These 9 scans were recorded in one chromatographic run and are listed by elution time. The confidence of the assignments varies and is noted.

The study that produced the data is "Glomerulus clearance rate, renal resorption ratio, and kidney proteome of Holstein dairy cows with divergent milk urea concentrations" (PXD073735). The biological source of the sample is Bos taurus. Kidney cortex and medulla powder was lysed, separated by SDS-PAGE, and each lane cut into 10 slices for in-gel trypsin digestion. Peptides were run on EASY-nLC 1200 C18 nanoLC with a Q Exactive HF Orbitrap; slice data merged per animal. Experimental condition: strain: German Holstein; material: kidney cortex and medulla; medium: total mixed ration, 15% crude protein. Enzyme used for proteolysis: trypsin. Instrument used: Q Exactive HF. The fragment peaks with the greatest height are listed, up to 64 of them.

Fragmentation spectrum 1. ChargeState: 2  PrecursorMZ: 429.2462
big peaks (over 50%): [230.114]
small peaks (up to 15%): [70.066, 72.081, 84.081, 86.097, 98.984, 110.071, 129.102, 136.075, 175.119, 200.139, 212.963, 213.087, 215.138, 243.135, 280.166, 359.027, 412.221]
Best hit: no reliable match

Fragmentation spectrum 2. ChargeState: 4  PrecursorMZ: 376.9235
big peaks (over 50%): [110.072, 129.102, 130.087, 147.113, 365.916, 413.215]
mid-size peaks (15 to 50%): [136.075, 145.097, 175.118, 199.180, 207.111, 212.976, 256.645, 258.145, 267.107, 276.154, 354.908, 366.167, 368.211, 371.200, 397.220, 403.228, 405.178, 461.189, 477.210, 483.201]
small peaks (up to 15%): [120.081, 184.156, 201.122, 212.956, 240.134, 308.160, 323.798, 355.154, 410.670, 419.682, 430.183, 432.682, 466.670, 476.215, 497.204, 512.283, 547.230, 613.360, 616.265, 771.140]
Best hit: no peptide assigned

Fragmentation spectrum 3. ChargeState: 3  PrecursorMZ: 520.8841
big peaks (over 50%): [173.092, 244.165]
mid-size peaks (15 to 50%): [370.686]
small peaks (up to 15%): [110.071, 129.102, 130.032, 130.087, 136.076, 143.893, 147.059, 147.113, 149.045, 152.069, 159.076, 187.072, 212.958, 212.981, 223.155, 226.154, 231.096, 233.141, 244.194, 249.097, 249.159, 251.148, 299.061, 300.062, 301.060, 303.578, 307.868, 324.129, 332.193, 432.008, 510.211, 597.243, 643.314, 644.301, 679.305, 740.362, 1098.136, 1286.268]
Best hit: DAHWSKDSETGC(+71.04)PG (fairly confident, 90%)
Mods: propionamide on C12; Order not fixed by the main ion series: D1-A2, K6-C12, P13-G14
Peak labels: 173.092 y(2) | 187.072 b(2) | 324.129 b(3) | 510.211 b(4) | 597.243 b(5) | 159.076 a(2) | 110.071 imm(H)

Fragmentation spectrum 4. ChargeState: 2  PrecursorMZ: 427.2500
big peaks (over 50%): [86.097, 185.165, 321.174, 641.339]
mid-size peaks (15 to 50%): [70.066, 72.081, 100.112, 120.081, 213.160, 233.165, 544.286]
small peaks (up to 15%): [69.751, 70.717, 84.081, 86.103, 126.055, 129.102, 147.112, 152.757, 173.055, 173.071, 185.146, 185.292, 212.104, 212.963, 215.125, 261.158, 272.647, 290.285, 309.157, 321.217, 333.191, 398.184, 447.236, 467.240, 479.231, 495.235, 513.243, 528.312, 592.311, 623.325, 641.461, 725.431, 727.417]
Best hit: VLPPNWK (leaning, 75%)
Peak labels: 147.112 y(1) | 333.191 y(2) | 447.236 y(3) | 544.286 y(4) | 272.647 y(4)^2 | 641.339 y(5) | 321.174 y(5)^2 | 213.160 b(2) | 129.102 y(1)-18 | 185.165 a(2) | 212.104 PN internal | 309.157 PPN internal | 398.184 PNW internal | 495.235 PPNW internal | 70.066 imm(P) | 72.081 imm(V) | 84.081 imm(K-17) | 86.097 imm(L/I)

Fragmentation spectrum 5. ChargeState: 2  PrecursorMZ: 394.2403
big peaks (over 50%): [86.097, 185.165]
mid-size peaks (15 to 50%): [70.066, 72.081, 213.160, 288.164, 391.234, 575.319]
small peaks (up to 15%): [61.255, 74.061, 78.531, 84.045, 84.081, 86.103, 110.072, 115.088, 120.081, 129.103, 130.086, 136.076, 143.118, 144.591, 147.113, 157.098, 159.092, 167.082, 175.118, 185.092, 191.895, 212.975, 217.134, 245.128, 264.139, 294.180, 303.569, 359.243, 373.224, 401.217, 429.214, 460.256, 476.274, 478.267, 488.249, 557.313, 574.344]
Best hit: VIPSPFK (fairly confident, 85%)
Mods: none; Order not fixed by the main ion series: V1-I2
Peak labels: 147.113 y(1) | 294.180 y(2) | 391.234 y(3) | 478.267 y(4) | 575.319 y(5) | 288.164 y(5)^2 | 213.160 b(2) | 129.103 y(1)-18 | 130.086 y(1)-17 | 373.224 y(3)-18 | 460.256 y(4)-18 | 557.313 y(5)-18 | 185.165 a(2) | 157.098 PS-28 internal | 167.082 PS-18 internal | 185.092 PS internal | 217.134 PF-28 internal | 245.128 PF internal | 429.214 PSPF internal | 70.066 imm(P) | 72.081 imm(V) | 84.081 imm(K-17) | 86.097 imm(L/I) | 120.081 imm(F)

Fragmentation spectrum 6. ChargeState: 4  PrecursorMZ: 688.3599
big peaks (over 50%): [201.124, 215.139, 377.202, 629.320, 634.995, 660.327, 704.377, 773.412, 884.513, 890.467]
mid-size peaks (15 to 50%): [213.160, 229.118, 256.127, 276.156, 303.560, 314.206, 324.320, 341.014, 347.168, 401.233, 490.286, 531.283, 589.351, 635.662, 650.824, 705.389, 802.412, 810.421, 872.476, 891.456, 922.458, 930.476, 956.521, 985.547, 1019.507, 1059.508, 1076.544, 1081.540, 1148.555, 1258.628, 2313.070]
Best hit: none found
Several fragments fit a peptide of similar m/z: TIVSSVNKRPDFQTTGQWDVITEK (4+), giving 215.139 b(2) | 276.156 y(2) | 314.206 b(3) | 377.202 y(3) | 490.286 y(4) | 589.351 y(5) | 704.377 y(6) | 890.467 y(7)

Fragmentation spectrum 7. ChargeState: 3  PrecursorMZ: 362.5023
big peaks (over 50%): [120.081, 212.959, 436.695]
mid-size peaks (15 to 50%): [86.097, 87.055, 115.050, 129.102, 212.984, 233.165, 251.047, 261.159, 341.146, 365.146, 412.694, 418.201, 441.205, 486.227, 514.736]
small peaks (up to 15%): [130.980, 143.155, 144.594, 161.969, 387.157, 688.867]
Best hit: unassigned

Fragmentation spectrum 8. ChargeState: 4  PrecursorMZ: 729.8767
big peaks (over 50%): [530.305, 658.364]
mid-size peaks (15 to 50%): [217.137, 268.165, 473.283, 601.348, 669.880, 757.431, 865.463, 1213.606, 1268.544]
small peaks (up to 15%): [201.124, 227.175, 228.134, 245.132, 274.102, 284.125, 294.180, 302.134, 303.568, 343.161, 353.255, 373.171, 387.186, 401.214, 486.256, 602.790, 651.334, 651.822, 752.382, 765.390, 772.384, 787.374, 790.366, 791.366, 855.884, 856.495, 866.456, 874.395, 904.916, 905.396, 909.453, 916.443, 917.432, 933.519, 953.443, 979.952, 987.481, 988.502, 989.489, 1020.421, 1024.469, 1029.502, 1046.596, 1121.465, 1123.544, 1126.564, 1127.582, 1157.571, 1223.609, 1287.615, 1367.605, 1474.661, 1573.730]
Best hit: HVDAHATLSDGVVVQVMGLLSNSGQPER (leaning, 65%)
Peak labels: 401.214 y(3) | 787.374 y(7) | 874.395 y(8) | 987.481 y(9) | 1157.571 y(11) | 651.822 b(13)^2 | 765.390 b(15)^2
Probable co-eluting peptide: MLSNFLTEDLFK (2+), giving 245.132 b(2) | 294.180 y(2) | 651.334 y(5) | 752.382 y(6) | 865.463 y(7) | 1213.606 y(10)

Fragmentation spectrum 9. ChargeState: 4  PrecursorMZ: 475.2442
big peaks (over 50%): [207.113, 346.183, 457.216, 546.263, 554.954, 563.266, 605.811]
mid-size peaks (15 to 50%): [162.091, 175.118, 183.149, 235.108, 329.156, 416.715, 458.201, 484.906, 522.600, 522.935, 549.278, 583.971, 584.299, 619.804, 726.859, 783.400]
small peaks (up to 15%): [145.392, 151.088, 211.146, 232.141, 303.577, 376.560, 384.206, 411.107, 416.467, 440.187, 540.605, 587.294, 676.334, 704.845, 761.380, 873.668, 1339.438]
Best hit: no confident match